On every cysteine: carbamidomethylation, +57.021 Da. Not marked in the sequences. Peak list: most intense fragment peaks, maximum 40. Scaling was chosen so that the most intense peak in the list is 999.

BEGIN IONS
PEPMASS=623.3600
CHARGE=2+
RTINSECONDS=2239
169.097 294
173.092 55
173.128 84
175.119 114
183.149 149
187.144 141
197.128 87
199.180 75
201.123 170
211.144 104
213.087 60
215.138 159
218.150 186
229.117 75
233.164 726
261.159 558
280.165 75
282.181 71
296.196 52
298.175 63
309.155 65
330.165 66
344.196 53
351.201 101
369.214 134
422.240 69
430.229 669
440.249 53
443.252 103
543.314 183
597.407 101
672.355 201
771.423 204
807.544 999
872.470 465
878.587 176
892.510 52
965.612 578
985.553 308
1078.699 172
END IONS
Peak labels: 183.15 (internal LP-28), 187.14 (internal IT-28), 197.13 (internal IT-18), 201.12 (y2-17), 211.14 (internal LP), 213.09 (internal PD), 215.14 (internal IT), 218.15 (y2), 229.12 (internal VE), 233.16 (a2), 261.16 (b2), 330.17 (internal TVE), 430.23 (y4), 443.25 (internal ITVE), 543.31 (y5), 672.36 (y6), 771.42 (y7), 872.47 (y8), 985.55 (y9)
Best match: LFITVELPDAK [0.99]
Modified residues: none
Theoretical neutral mass: 1244.7016 Da
Explained intensity: 57%
Cleavages seen: 7 of 10
Measured neutral mass: 1244.705 Da
Residues the ladder does not order: L1-F2, P8-D9, A10-K11
Likely co-fragmented peptide: APISAPLPLLVR [z=2] - 169.10 (b2), 175.12 (y1), 282.18 (b3), 369.21 (b4), 440.25 (b5), 597.41 (y5), 807.54 (y7), 965.61 (y9), 1078.70 (y10)

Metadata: The sample comes from Nicotiana benthamiana. Sample details: material: leaf; treatment: biotin labelling; extract: streptavidin enrichment of biotinylated proteins. Peptides were produced with trypsin as the protease. Instrument = Q Exactive; fragmentation = HCD.